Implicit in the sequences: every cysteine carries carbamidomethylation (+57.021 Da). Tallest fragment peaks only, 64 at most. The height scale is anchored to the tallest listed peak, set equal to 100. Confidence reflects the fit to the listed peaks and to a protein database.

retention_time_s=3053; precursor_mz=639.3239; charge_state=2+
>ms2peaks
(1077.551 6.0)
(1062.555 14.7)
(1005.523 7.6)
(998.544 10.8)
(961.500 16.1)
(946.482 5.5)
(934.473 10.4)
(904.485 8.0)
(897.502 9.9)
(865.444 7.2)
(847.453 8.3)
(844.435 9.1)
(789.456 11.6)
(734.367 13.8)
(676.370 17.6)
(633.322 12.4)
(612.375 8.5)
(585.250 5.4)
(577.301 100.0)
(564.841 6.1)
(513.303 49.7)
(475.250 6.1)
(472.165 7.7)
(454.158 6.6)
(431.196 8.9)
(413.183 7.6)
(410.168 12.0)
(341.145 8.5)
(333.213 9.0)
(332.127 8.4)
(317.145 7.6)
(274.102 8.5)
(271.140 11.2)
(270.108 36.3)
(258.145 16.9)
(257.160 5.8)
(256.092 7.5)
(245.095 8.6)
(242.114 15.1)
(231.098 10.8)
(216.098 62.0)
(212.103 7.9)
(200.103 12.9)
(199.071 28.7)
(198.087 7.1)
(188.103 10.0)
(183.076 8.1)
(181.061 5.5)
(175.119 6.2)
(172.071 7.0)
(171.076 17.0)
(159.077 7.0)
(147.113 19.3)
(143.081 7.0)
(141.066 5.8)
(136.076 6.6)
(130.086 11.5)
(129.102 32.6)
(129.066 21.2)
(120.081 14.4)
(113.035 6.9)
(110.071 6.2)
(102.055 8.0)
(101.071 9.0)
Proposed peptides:
1) TNTGDLVPM[Oxidation]SVK: 0.99
Modifications: oxidation on M9 | Elemental formula: C53H92N14O20S | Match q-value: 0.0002 | Protein match: Protein groES (D9Q98_003044, A0A9D4YZE7) | Precursor neutral mass: 1276.633 Da | Order not shown by the fragments: T1-N2, P8-M9, S10-V11
Ions assigned: 577.301 y5 | 216.098 b2 | 513.303 y5-CH4SO | 129.102 y1-H2O | 199.071 b2-NH3 | 147.113 y1 | 676.370 y6 | 961.500 y9 | 1062.555 y10 | 789.456 y7 | 130.086 y1-NH3 | 188.103 a2 | 897.502 y9-CH4SO | 333.213 y3 | 431.196 VPM[Oxidation]S internal | 274.102 TGD internal | 612.375 y6-CH4SO | 332.127 PM[Oxidation]S internal | 904.485 y8 | 472.165 b5-NH3 | 317.145 b3 | 256.092 TGD-H2O internal | 198.087 b2-H2O | 585.250 b6-NH3

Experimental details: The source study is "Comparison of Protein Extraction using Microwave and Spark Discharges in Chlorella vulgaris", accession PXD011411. Sample: Chlorella vulgaris. Recorded for this sample: material: whole cells; treatment: spark discharge; extract: pellet; time: directly processed. Proteins were subjected to digestion with trypsin. Tandem mass spectra were obtained on Q Exactive by means of HCD fragmentation.